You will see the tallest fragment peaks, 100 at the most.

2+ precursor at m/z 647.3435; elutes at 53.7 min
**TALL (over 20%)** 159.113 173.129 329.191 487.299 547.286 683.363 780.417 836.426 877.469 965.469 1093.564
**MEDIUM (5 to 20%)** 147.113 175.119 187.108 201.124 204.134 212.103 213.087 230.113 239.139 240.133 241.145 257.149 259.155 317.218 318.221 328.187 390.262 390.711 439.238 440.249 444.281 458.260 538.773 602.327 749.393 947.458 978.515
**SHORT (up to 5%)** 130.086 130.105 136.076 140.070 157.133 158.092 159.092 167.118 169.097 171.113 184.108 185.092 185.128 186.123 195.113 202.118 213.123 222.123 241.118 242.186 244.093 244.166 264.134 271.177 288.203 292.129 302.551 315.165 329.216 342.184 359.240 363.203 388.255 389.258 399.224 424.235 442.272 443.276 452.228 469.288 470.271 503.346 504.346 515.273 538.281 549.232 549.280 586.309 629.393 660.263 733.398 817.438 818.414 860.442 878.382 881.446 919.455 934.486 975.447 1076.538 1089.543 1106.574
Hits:
#1 SLKESFDQALR, high
Modified residues: none
Chemical formula: C56H92N16O19
Error: -0.0 ppm
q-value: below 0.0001
Protein match: Glyoxysomal fatty acid beta-oxidation multifunctional protein MFP-a (KK1_004404, A0A151STI5)
Location: 33-43
Species: Cajanus cajan
Residues the ladder does not order: S1-L2
Peaks accounted for: [(965.469, "y8+"), (836.426, "y7+"), (173.129, "a2+"), (1093.564, "y9+"), (487.299, "y4+"), (547.286, "y9++"), (947.458, "y8-H2O+"), (175.119, "y1+"), (749.393, "y6+"), (458.260, "b4+"), (602.327, "y5+"), (440.249, "b4-H2O+"), (538.773, "y9-NH3++"), (201.124, "b2+"), (157.133, "int. AL-CO"), (470.271, "y4-NH3+"), (359.240, "y3+"), (158.092, "y1-NH3+"), (242.186, "int. LK"), (818.414, "y7-H2O+"), (1076.538, "y9-NH3+"), (538.281, "y9-H2O++"), (469.288, "y4-H2O+"), (271.177, "y2-NH3+"), (288.203, "y2+"), (329.216, "b3+"), (244.093, "int. DQ"), (185.128, "int. AL")]

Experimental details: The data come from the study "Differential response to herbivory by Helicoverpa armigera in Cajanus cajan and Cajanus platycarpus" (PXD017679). Sampled organism(s): Cajanus cajan. Sample details: material: leaf. Proteins were proteolysed with trypsin. The spectra were recorded on Q Exactive HF.